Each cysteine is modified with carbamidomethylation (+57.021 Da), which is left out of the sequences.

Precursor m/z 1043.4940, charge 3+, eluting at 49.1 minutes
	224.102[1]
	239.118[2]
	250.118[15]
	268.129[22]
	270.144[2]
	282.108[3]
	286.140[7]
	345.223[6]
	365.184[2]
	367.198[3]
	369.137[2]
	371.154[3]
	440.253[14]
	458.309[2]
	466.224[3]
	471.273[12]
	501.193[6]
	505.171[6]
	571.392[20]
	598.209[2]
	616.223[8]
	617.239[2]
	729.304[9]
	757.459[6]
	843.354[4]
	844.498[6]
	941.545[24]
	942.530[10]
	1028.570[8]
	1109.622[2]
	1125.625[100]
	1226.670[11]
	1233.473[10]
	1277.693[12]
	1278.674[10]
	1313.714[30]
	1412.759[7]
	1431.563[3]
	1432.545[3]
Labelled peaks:
345.223  y3
458.309  y4
571.392  y5
757.459  y7
844.498  y8
941.545  y9
471.273  y9^2
1028.570  y10
1125.625  y11
1226.670  y12
1313.714  y13
1412.759  y14
501.193  b5
616.223  b6
729.304  b7
843.354  b8
1233.473  b12
1431.563  b14
282.108  b3-18
369.137  b4-18
598.209  b6-18
268.129  int. TPS-18
286.140  int. TPS
371.154  int. PSAD
Rank 1: DPSSNDINGGM[Oxidation]EPTPSTVSTPSPSADLLGLR (confidence 99%)
Modified residues: oxidation on M11
Elemental formula: C129H210N36O52S
Monoisotopic mass: 3127.4616 Da
Cleavages seen: 17 of 30
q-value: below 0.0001
From protein: AP-2 complex subunit alpha-1 (AP2A1, O95782)
Protein positions: 634-664
Taxon: Homo sapiens
Neutral mass: 3127.460 Da
Order not fixed by the main ion series: D1-N5, G9-E12, P13-T14, P15-T17, A25-D26, G29-R31

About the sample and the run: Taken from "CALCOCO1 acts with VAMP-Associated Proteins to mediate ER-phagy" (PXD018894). Sample organism: Homo sapiens. Conditions of this sample: strain: Flp-In T-REx HEK293; material: cell lysate; genotype: stable expression of EGFP-CALCOCO1; treatment: bait: EGFP-CALCOCO1; extract: GFP immunoprecipitate. Enzyme: trypsin. The instrument was Q Exactive, and the fragmentation method was HCD.